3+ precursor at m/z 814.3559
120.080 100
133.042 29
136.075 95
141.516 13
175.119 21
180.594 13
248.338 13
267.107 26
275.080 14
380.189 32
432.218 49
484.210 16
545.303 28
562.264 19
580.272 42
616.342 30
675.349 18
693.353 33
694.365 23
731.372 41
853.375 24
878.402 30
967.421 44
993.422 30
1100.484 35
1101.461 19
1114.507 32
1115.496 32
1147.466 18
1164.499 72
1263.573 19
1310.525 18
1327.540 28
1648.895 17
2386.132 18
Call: EHLAELC(+57.02)NFYGNDM(+15.99)DALQER
Probability: 0.98
Formula: C102H153N29O37S2
Explained intensity: 85%
Protein match: Nucleoporin p58/p45 (npp-4, Q9XWK3)
Ions assigned: 120.080 [imm. F], 133.042 [imm. C(cam)], 136.075 [imm. Y], 175.119 [y1], 267.107 [b2], 275.080 [internal C(+57.02)N], 380.189 [b3], 432.218 [y3], 484.210 [b8^2], 545.303 [y4], 562.264 [b5-H2O], 580.272 [b5], 616.342 [y5], 675.349 [b6-H2O], 693.353 [b6], 731.372 [y6], 853.375 [b7], 878.402 [y7], 967.421 [b8], 993.422 [y8], 1100.484 [y10-CH4SO], 1114.507 [b9], 1147.466 [y10-NH3], 1164.499 [y10], 1310.525 [y11-NH3], 1327.540 [y11]

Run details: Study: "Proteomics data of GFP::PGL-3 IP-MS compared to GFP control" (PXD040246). Derived from Caenorhabditis elegans. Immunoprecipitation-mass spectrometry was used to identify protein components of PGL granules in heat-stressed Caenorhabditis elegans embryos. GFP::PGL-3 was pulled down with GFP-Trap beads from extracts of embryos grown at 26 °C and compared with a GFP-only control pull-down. Conditions of this sample: material: embryos; treatment: heat stress (26 °C); extract: GFP-Trap immunoprecipitation. Digestion was done with trypsin. Which instrument and fragmentation? Orbitrap Exploris 480 and HCD.